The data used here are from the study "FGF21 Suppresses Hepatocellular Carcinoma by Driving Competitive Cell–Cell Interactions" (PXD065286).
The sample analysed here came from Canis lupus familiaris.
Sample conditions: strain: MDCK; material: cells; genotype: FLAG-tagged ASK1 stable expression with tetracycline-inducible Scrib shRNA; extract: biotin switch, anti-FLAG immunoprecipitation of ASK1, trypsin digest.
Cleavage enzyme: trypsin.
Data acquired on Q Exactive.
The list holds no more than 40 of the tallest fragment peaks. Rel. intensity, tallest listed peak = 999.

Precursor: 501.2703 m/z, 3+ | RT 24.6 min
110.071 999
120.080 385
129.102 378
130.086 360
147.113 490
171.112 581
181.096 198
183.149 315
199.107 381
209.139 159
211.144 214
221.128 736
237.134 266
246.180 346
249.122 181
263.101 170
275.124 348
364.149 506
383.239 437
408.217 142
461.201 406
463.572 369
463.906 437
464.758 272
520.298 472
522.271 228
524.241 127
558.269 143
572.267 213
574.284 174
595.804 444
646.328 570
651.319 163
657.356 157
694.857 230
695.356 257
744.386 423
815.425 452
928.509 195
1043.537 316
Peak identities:
| m/z | ion |
|---|---|
| 110.07 | immonium H |
| 120.08 | immonium F |
| 129.10 | y1-H2O+ |
| 130.09 | y1-NH3+ |
| 147.11 | y1+ |
| 171.11 | int PT-CO |
| 181.10 | int PT-H2O |
| 183.15 | a2+ |
| 199.11 | int PT |
| 209.14 | int HV-CO |
| 211.14 | b2+ |
| 221.13 | int TF-CO |
| 237.13 | int HV |
| 246.18 | y2+ |
| 249.12 | int TF |
| 263.10 | int FD |
| 275.12 | int HH |
| 364.15 | int TFD |
| 383.24 | y3+ |
| 408.22 | y7++ |
| 461.20 | int PTFD |
| 463.57 | y12+++ |
| 463.91 | y12+++ isotope |
| 464.76 | y8++ |
| 520.30 | y4+ |
| 522.27 | y9++ |
| 574.28 | b5+ |
| 595.80 | y10++ |
| 646.33 | y11++ |
| 657.36 | y5+ |
| 694.86 | y12++ |
| 695.36 | y12++ isotope |
| 744.39 | y6+ |
| 815.43 | y7+ |
| 928.51 | y8+ |
| 1043.54 | y9+ |
ID: LPTFDLASHHHVK
Confidence: firm
Close rivals: nothing close
PTMs: none
Formula: C69H104N20O18
Calculated mass: 1500.7837 Da
Precursor mass error: +3.5 ppm
Explained intensity: 95%
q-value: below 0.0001
Taxon: Canis lupus
Residues whose order the peaks leave open: none